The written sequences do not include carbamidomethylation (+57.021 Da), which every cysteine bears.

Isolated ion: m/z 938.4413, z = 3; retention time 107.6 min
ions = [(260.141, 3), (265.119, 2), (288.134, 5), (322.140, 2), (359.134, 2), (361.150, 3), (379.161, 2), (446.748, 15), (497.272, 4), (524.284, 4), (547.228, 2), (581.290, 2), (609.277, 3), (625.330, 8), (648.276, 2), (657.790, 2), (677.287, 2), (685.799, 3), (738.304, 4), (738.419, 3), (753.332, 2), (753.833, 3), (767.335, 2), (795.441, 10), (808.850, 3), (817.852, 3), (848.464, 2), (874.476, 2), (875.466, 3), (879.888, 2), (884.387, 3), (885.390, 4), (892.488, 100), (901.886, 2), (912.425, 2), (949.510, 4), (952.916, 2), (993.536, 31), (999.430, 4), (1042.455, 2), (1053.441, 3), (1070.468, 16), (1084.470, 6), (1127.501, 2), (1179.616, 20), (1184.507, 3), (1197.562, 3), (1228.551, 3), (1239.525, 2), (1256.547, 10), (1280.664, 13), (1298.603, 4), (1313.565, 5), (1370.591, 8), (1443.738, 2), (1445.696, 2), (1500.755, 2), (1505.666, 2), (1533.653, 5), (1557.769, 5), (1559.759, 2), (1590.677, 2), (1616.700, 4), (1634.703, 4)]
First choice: WGDLHEFNAWGGYTWTPGLTTTFR
Posterior probability: 99%
Modifications: none
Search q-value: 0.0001
Neutral mass: 2812.302 Da
Order not shown by the fragments: W1-D3, L4-H5, E6-F7, T21-R24
Identified fragments:
260.141	int(TW-CO)
265.119	int(YT)
288.134	int(TW)
322.140	int(GYT)
359.134	b3
379.161	int(GGYT)
446.748	y8^2
497.272	y9^2
524.284	y4
609.277	b5
625.330	y5
677.287	b12-NH3^2
685.799	b12^2
738.419	y6
767.335	b13^2
795.441	y7
808.850	b14-H2O^2
817.852	b14^2
874.476	y8-H2O
875.466	y8-NH3
885.390	b7
892.488	y8
901.886	b15-H2O^2
993.536	y9
999.430	b8
1053.441	b9-NH3
1070.468	b9
1179.616	y10
1228.551	a10
1239.525	b10-NH3
1256.547	b10
1280.664	y11
1313.565	b11
1370.591	b12
1443.738	y12
1500.755	y13
1505.666	a13
1533.653	b13
1557.769	y14
1616.700	b14-H2O
1634.703	b14

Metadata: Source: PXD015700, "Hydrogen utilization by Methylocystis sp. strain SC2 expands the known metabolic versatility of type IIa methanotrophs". Origin (species): Methylocystis hydrogenophila. Conditions of this sample: strain: SC2; material: cells. The peptides come from proteins digested with trypsin. Instrument = Q Exactive.